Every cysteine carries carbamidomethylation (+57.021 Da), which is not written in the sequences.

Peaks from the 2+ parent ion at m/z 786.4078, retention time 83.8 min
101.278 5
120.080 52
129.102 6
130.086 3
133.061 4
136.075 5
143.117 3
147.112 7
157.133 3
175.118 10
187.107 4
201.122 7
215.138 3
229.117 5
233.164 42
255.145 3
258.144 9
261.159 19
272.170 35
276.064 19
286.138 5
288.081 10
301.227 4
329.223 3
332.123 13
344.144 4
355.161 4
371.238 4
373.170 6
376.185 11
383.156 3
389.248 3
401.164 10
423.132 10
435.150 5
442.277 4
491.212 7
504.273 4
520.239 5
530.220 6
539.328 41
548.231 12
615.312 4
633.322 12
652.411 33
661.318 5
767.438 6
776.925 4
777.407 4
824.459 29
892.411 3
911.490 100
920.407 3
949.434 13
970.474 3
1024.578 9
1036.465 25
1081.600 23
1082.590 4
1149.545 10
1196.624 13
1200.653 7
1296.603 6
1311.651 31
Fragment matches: 175.118 [y1 +R], 272.170 [y2 +P], 371.238 [y3 +V], 442.277 [y4 +A], 539.328 [y5 +P], 652.411 [y6 +L], 767.438 [y7 +D], 824.459 [y8 +G], 911.490 [y9 +S], 1024.578 [y10 +I], 1081.600 [y11 +G], 1196.624 [y12 +D], 1311.651 [y13 +D], 261.159 [b2 +FL], 376.185 [b3 +D], 491.212 [b4 +D], 548.231 [b5 +G], 661.318 [b6 +I], 255.145 [y2-NH3], 504.273 [y10-NH3++], 530.220 [b5-H2O], 233.164 [a2], 520.239 [a5], 633.322 [a6], 777.407 [precursor-H2O++], 201.122 [int. IS], 229.117 [int. LD], 258.144 [int. GIS], 286.138 [int. DGI], 288.081 [int. DDG], 344.144 [int. LDD], 373.170 [int. DGIS], 401.164 [int. LDDG], 120.080 [immonium F]
Match: FLDDGISGDLPAVPR (99%)
Mods: none
Monoisotopic mass: 1570.7991 Da
Precursor mass error: +1.2 ppm
Intensity explained: 75%
Cleavages seen: 13 of 14
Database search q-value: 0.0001
Stretches of unproven order: F1-L2

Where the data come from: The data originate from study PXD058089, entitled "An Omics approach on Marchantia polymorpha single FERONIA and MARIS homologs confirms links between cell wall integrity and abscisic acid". Organism: Marchantia polymorpha. Sample details: run type: fraction series; material: thallus with rhizoids; pooled conditions: Tak-1, Tak-2, Mpfer-1, Mpmri-1; extract: strong cation exchange fractionation; fraction: SCX fraction 6. Proteolysis: trypsin. How were the spectra acquired? On Q Exactive Plus, using HCD.